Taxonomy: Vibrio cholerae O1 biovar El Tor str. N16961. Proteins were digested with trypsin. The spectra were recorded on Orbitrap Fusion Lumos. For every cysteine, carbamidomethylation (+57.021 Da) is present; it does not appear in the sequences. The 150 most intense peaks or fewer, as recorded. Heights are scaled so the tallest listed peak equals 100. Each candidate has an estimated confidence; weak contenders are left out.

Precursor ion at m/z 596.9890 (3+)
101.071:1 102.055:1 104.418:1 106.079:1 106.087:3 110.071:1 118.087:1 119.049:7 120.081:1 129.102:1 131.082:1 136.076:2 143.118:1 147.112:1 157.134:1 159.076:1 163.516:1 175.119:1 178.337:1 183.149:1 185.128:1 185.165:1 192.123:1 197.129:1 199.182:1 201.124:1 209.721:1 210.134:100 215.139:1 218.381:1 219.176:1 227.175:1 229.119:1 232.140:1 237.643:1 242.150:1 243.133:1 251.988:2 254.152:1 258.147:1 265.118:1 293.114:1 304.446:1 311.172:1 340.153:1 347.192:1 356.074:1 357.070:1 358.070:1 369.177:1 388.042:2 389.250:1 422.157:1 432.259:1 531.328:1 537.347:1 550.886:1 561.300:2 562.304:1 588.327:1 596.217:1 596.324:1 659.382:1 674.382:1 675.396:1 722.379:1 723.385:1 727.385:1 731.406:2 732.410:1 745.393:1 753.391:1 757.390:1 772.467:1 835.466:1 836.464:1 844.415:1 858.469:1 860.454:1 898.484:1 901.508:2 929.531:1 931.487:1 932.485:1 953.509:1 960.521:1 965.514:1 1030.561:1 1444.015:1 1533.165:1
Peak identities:
  175.119 y1+ +R
  389.250 y3+ +TL
  561.300 y5+ +GD
  674.382 y6+ +I
  731.406 y7+ +G
  860.454 y8+ +E
  931.487 y9+ +A
  159.076 b2+ +SA
  258.147 b3+ +V
  745.393 b8+
  858.469 b9+ +L
  929.531 b10+ +A
  727.385 b8-H2O+
  131.082 a2+
  102.055 imm(E)
  562.304 y5+ M+1
  732.410 y7+ M+1
  932.485 y9+ M+1
Match: SAVGLGM(+15.99)LLAEGIGDTLR
Posterior probability: 60%